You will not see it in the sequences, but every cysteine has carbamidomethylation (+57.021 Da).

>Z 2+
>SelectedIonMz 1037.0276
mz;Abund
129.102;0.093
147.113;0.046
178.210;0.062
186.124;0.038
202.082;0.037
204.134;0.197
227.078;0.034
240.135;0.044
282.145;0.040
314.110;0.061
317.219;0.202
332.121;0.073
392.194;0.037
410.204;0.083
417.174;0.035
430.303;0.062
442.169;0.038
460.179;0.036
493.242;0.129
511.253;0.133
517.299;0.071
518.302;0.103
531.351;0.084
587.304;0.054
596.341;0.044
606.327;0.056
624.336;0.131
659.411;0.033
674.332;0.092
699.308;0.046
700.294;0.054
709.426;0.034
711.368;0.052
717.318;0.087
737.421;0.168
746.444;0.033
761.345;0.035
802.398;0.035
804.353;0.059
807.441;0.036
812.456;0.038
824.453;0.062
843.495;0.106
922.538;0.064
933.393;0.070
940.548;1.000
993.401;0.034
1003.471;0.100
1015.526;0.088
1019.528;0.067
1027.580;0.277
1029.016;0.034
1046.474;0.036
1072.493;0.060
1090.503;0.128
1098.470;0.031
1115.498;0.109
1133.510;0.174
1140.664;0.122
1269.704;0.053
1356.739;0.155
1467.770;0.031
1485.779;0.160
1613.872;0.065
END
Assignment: [Acetyl]-SN[Deamidated]SQKESELSPPSQTIIGK
Chance of being right: 0.90
Calculated mass: 2072.0273 Da | Error: +6.4 ppm | Matched intensity: 58% | Measured neutral mass: 2072.041 Da | Residues the ladder does not order: S1-Q4
Fragment ions:
129.102 y1-18
147.113 y1
186.124 y2-18
204.134 y2
282.145 int SPP
317.219 y3
410.204 int PPSQ
430.303 y4
511.253 int PPSQT
531.351 y5
624.336 int PPSQTI
659.411 y6
746.444 y7
807.441 y15^2
843.495 y8
922.538 y9-18
940.548 y9
1027.580 y10
1046.474 b9
1115.498 b10-18
1140.664 y11
1269.704 y12
1356.739 y13
1467.770 y14-18
1485.779 y14
1613.872 y15

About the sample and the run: Material from Borreliella burgdorferi was analysed. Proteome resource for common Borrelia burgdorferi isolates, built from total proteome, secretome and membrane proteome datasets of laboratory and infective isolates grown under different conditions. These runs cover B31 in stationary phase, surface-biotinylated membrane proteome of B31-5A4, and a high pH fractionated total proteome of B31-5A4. Sample details: run type: fraction series; strain: B31-5A4; extract: total proteome, high pH reversed-phase fractionation; fraction: fraction 12.